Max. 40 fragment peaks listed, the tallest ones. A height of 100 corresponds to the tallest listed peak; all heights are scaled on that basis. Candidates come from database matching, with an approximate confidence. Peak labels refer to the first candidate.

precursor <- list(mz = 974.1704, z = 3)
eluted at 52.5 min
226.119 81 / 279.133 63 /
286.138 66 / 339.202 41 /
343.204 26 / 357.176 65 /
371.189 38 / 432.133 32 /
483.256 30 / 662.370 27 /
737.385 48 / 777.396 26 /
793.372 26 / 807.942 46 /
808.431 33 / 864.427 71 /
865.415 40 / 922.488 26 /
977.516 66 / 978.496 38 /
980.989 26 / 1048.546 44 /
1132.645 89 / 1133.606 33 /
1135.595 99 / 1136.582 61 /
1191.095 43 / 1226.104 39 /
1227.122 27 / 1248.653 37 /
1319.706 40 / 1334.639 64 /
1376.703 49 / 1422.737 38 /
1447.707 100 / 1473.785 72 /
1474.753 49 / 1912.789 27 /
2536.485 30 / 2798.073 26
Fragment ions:
b15: 1447.707
y10: 1135.595
PGA internal: 226.119
y14: 1473.785
y7: 864.427
y8: 977.516
b3: 286.138
b4: 357.176
b14: 1334.639
y13: 1376.703
y14++: 737.385
y9: 1048.546
LPGA internal: 339.202
y12: 1319.706
y24++: 1226.104
ADAL internal: 371.189
y11: 1248.653
y5: 662.370
y6: 777.396
Likeliest peptide: VADALANAAGHLDDLPGALSALSDLHAH(cam)K
Match confidence: very weak, 35%
Other possibilities: VADALANAAGHLDDLPGALSALSDLH(cam)AHK [very weak, 35%]

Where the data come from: Recorded for this sample: material: lung. The proteins underwent trypsin digestion. Fragmentation = HCD.